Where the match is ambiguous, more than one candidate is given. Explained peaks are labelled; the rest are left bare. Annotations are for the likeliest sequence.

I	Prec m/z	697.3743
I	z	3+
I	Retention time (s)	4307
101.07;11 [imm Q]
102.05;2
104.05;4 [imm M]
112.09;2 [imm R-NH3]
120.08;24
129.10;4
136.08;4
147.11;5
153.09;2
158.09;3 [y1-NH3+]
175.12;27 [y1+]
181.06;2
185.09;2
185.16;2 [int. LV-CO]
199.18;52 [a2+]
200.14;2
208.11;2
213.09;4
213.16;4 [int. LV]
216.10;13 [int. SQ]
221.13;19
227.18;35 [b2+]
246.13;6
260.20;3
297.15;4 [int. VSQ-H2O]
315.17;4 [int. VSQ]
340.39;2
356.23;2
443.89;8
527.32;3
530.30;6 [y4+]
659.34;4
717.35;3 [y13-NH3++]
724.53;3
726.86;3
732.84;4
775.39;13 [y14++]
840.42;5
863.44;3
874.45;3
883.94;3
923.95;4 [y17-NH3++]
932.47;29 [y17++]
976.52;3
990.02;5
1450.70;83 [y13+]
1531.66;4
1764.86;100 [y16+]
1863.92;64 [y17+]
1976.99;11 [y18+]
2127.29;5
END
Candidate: ILVSQVPGGMLSNLENQLR with a sodium ion in place of a proton (+21.982 Da) (unlocalised) (low)
Observed mass: 2089.101 Da

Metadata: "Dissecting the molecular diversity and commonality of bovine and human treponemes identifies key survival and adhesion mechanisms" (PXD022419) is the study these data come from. Sample conditions: material: cell pellet. The sample was digested using trypsin. Tandem mass spectra were obtained on Q Exactive.